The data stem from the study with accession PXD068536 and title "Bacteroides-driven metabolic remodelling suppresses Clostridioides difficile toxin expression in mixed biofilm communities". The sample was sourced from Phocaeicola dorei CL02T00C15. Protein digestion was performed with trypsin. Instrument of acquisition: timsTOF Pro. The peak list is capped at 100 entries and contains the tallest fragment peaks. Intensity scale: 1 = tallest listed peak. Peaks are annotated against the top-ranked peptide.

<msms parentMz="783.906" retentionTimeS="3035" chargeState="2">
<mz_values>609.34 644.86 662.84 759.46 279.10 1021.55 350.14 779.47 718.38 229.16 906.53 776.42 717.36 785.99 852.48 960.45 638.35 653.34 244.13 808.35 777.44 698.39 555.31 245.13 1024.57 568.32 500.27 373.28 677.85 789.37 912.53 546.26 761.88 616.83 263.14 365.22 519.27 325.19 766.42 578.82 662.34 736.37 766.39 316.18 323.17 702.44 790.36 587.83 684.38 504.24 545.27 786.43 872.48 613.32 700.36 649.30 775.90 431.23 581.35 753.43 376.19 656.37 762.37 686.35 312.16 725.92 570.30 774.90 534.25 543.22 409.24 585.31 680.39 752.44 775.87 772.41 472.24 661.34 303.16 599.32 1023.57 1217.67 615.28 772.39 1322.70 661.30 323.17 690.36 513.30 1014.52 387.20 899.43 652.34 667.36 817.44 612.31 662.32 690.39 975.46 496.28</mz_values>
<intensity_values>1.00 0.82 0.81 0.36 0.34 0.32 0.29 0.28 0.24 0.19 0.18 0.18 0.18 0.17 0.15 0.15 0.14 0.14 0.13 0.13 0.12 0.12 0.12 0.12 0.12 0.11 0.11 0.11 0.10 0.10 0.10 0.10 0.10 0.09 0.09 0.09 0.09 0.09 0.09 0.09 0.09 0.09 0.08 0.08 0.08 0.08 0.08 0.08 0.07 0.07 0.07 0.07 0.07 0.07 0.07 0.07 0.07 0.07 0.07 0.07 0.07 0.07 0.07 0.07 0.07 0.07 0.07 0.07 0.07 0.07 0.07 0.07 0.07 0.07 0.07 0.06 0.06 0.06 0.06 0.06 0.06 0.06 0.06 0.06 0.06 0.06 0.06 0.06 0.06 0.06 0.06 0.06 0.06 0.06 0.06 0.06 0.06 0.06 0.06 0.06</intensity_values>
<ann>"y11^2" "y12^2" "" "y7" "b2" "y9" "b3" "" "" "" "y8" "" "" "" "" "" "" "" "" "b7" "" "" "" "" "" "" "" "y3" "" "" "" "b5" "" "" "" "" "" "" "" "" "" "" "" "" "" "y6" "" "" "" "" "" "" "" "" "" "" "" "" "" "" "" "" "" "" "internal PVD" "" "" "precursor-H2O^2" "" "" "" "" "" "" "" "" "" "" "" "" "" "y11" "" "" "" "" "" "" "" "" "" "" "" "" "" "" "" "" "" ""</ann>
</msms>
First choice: YDAPVDFGSEILLK 99%
Modified residues: none
Chemical formula: C73H111N15O23
Theoretical neutral mass: 1565.7977 Da
Intensity explained: 32%
Measured neutral mass: 1565.797 Da
Residues whose order the peaks leave open: Y1-D2, P4-V5, S9-I11, L12-K14